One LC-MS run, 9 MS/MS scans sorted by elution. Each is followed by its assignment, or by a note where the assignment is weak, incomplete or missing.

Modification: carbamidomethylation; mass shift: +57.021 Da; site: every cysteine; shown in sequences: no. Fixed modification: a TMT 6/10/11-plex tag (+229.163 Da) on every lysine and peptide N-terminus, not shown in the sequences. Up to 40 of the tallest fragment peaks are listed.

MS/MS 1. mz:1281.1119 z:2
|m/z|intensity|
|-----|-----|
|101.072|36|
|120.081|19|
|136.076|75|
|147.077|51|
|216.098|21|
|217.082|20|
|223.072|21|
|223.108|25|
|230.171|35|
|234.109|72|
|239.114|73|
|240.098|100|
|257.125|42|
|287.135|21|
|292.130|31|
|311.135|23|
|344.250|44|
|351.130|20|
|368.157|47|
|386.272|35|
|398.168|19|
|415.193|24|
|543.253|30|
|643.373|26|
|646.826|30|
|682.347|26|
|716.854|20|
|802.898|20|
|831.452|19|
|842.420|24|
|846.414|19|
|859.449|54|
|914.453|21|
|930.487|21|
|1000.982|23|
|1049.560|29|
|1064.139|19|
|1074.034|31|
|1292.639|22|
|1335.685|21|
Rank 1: RQESEAFSQASATSYQQQASQ
ID confidence: 90%
Modified residues: only the fixed ones; Molecular formula: C103[13C]4H166N31[15N]O41; Calculated monoisotopic mass: 2560.1993 Da; Share of listed intensity explained: 60%; Organism: Mus musculus; Cleavage: one end was not made by the enzyme
Marked peaks: {"101.072": "imm(Q)", "120.081": "imm(F)", "136.076": "imm(Y)", "147.077": "y1", "216.098": "y2-H2O", "217.082": "y2-NH3", "230.171": "intact tag", "234.109": "y2", "257.125": "int. QQ", "287.135": "y3-H2O", "292.130": "int. YQ", "386.272": "b1", "415.193": "y4-H2O", "543.253": "y5-H2O", "643.373": "b3", "682.347": "b10++", "716.854": "b11-H2O++", "802.898": "b13-H2O++", "831.452": "a5", "842.420": "b5-NH3", "846.414": "b14-H2O++", "859.449": "b5", "930.487": "b6", "1000.982": "b16++", "1292.639": "b9"}

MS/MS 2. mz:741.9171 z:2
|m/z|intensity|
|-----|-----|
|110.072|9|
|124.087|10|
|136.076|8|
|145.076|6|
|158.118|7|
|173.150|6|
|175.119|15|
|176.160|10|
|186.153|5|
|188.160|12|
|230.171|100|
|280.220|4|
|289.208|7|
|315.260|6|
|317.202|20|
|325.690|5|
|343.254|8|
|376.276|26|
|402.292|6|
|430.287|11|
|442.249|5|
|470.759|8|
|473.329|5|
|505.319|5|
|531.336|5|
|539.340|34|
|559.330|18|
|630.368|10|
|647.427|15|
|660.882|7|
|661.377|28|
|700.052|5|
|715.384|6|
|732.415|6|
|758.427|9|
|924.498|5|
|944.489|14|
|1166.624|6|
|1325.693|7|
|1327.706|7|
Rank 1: SLEAQADKY
ID confidence: 99%
Modified residues: only the fixed ones; Molecular formula: C60[13C]8H109N13[15N]2O21; Calculated monoisotopic mass: 1481.8132 Da; Share of listed intensity explained: 52%; Organism: Mus musculus; Cleavage: one end was not made by the enzyme
Marked peaks: {"136.076": "imm(Y)", "230.171": "intact tag", "289.208": "a1", "317.202": "b1", "402.292": "a2", "430.287": "b2", "531.336": "a3", "539.340": "y2", "559.330": "b3", "630.368": "b4", "758.427": "b5", "924.498": "y6", "944.489": "b7", "1166.624": "y8"}

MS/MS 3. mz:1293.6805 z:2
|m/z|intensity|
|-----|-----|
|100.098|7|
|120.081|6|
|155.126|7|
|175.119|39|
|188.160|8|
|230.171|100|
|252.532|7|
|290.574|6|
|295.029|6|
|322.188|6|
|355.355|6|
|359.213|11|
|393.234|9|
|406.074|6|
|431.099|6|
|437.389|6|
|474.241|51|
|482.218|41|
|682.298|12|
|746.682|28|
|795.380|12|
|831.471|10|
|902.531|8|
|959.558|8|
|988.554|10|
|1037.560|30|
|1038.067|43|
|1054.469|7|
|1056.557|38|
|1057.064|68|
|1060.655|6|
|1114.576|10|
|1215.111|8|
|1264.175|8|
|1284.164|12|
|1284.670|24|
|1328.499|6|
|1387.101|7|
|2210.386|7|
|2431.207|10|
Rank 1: EDAKGKSEEELAECFR at M+1
ID confidence: 99%
Modified residues: only the fixed ones; Molecular formula: C102[13C]12H184N25[15N]3O37S; Calculated monoisotopic mass: 2584.3412 Da; Share of listed intensity explained: 64%; Organism: Mus musculus
Marked peaks: {"120.081": "imm(F)", "175.119": "y1", "230.171": "intact tag", "322.188": "y2", "359.213": "b1", "474.241": "b2", "482.218": "y3", "682.298": "y5", "795.380": "y6", "831.471": "b9++", "902.531": "b4", "959.558": "b5", "1056.557": "y14++", "1057.064": "y14++ isotope", "1284.164": "p-H2O++", "1284.670": "p-NH3++"}

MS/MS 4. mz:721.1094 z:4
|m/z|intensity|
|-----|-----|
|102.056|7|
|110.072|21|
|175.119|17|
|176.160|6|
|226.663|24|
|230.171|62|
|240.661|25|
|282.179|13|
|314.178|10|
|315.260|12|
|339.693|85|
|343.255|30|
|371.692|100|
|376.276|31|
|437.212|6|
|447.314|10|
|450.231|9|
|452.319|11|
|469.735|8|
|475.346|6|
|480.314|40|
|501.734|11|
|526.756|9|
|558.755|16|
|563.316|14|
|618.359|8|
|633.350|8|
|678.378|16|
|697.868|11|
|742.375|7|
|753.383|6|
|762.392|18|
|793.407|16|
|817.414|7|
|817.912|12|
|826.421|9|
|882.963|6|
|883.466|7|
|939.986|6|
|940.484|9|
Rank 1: LHM[+15.9949]DMENLQEEKDTEISSTR at M+1
ID confidence: 99%
Modified residues: oxidation on M3; Molecular formula: C113[13C]8H200N30[15N]2O44S2; Calculated monoisotopic mass: 2879.4047 Da; Share of listed intensity explained: 72%; Organism: Mus musculus
Marked peaks: {"102.056": "imm(E)", "110.072": "imm(H)", "175.119": "y1", "230.171": "intact tag", "240.661": "b2++", "314.178": "b3++", "315.260": "a1", "343.255": "b1", "371.692": "b4++", "437.212": "b5++", "450.231": "y4", "452.319": "a2", "480.314": "b2", "501.734": "b6++", "558.755": "b7++", "563.316": "y5", "633.350": "y9++", "678.378": "b4-CH4SO", "697.868": "y10++", "742.375": "b4", "753.383": "y11-H2O++", "762.392": "y11++", "793.407": "y7", "817.414": "y12-H2O++", "817.912": "y12-NH3++", "826.421": "y12++", "882.963": "y13++", "883.466": "y13++ isotope", "939.986": "y14++", "940.484": "y14++ isotope"}

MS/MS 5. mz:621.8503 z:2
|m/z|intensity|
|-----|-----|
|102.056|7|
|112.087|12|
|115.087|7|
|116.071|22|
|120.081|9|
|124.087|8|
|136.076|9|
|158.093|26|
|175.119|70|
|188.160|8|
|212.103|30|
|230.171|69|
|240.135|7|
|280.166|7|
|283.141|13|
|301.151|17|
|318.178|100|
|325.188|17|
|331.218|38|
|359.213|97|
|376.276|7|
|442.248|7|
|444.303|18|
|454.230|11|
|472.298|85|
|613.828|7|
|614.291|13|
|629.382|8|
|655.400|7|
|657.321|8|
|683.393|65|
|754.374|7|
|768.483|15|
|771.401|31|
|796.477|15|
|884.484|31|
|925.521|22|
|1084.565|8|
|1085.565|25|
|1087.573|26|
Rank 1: ELPNIEE[+14.0157]R
ID confidence: 90%
Modified residues: methylation on E7; Molecular formula: C51[13C]4H92N13[15N]O18; Calculated monoisotopic mass: 1241.6819 Da; Share of listed intensity explained: 81%; Organism: Mus musculus
Marked peaks: {"102.056": "imm(E)", "112.087": "imm(R-NH3)", "158.093": "y1-NH3", "175.119": "y1", "212.103": "int. PN", "230.171": "intact tag", "301.151": "y2-NH3", "318.178": "y2", "325.188": "int. LPN", "331.218": "a1", "359.213": "b1", "444.303": "a2", "454.230": "int. PNIE", "472.298": "b2", "655.400": "a4", "657.321": "y5-NH3", "683.393": "b4", "754.374": "y6-NH3", "768.483": "a5", "771.401": "y6", "796.477": "b5", "884.484": "y7", "925.521": "b6"}

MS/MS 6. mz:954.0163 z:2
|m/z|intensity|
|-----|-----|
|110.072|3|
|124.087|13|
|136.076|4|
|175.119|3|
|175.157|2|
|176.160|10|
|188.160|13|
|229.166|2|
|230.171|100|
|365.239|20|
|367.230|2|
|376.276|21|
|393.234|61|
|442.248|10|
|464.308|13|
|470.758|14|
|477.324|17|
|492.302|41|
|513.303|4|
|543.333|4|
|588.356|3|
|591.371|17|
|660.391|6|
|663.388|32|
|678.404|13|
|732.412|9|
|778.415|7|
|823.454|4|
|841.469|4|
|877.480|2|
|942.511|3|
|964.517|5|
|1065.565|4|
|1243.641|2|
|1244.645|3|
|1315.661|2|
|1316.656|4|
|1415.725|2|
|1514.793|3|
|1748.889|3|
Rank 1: YVVSYTSVDGETK at M+1
ID confidence: 99%
Modified residues: only the fixed ones; Molecular formula: C80[13C]8H138N16[15N]2O28; Calculated monoisotopic mass: 1905.0137 Da; Share of listed intensity explained: 80%; Organism: Mus musculus
Marked peaks: {"136.076": "imm(Y)", "230.171": "intact tag", "365.239": "a1", "376.276": "y1", "393.234": "b1", "464.308": "a2", "477.324": "y2", "492.302": "b2", "588.356": "y3-H2O", "591.371": "b3", "660.391": "b4-H2O", "663.388": "y4", "678.404": "b4", "778.415": "y5", "823.454": "b5-H2O", "841.469": "b5", "877.480": "y6", "942.511": "b6", "964.517": "y7", "1065.565": "y8", "1243.641": "b9", "1244.645": "b9 isotope", "1315.661": "y10", "1316.656": "y10 isotope"}

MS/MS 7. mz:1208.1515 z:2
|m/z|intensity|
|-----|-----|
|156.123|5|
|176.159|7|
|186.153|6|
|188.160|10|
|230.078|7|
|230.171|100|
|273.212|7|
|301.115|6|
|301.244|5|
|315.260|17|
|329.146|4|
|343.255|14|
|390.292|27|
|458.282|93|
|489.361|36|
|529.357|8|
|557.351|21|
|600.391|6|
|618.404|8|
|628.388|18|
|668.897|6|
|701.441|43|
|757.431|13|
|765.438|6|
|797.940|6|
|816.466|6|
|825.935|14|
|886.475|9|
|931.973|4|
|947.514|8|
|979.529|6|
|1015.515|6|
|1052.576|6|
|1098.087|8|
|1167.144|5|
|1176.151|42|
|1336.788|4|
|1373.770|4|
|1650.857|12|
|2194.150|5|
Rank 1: none found

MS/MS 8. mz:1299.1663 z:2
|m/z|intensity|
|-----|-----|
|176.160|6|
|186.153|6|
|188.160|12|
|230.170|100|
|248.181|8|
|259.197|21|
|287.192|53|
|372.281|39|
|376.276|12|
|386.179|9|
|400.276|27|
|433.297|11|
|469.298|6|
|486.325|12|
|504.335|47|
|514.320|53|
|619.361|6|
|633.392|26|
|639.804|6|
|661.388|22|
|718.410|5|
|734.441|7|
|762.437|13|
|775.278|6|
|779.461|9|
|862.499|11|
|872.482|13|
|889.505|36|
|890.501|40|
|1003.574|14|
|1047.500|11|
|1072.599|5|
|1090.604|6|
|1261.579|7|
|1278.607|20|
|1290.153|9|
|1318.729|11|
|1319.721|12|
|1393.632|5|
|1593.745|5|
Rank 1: GINFTQLSIDNCDRNDAGK at M+1
ID confidence: 99%
Modified residues: only the fixed ones; Molecular formula: C103[13C]8H180N30[15N]2O37S; Calculated monoisotopic mass: 2595.3117 Da; Share of listed intensity explained: 91%; Organism: Mus musculus
Marked peaks: {"230.170": "intact tag", "259.197": "a1", "287.192": "b1", "372.281": "a2", "376.276": "y1", "386.179": "int. DRN", "400.276": "b2", "433.297": "y2", "486.325": "a3", "504.335": "y3", "514.320": "b3", "619.361": "y4", "633.392": "a4", "639.804": "y9++", "661.388": "b4", "734.441": "a5", "762.437": "b5", "862.499": "a6", "872.482": "b6-H2O", "889.505": "y6", "890.501": "b6", "1003.574": "b7", "1072.599": "b8-H2O", "1090.604": "b8", "1261.579": "y9-NH3", "1278.607": "y9", "1290.153": "p-NH3++", "1318.729": "b10", "1319.721": "b10 isotope", "1393.632": "y10", "1593.745": "y12"}

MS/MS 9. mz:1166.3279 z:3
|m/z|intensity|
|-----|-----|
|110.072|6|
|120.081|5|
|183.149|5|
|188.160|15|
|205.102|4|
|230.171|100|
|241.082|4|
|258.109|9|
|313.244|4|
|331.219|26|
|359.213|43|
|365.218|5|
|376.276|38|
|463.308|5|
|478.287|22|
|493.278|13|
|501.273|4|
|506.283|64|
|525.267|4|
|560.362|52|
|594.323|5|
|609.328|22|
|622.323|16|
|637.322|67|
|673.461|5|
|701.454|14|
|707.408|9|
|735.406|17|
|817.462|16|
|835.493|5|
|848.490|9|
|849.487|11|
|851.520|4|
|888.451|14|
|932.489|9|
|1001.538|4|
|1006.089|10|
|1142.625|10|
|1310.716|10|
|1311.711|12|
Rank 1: EFMPPGLQELIPFVKPAPIDQEPSK at M+2
ID confidence: 99%
Modified residues: only the fixed ones; Molecular formula: C155[13C]12H263N32[15N]3O43S; Calculated monoisotopic mass: 3493.9503 Da; Share of listed intensity explained: 85%; Organism: Mus musculus
Marked peaks: {"120.081": "imm(F)", "230.171": "intact tag", "258.109": "int. QE", "331.219": "a1", "359.213": "b1", "365.218": "int. PPGL", "376.276": "y1", "463.308": "y2", "478.287": "a2", "493.278": "int. PPGLQ", "506.283": "b2", "525.267": "int. PGLQE", "560.362": "y3", "609.328": "a3", "622.323": "int. PPGLQE", "637.322": "b3", "701.454": "int. PFVK", "817.462": "y5", "888.451": "b6", "932.489": "y6", "1001.538": "b7", "1006.089": "y14++", "1142.625": "y8", "1310.716": "y10", "1311.711": "y10 isotope"}

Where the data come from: Sample organism: Mus musculus. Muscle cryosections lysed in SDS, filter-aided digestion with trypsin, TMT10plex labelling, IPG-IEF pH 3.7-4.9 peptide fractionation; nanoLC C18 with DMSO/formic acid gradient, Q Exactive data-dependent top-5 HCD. Recorded for this sample: strain: C57BL/6 background; material: tibialis anterior muscle; health: mixed: healthy and Duchenne muscular dystrophy models; time: 16 weeks of age; multiplexed genotypes: wild type, mdx, mdx52 (3 mice each); fraction: IEF fraction 43. Digestion of the proteins employed trypsin. Fragmentation was carried out by HCD, with Q Exactive as the instrument.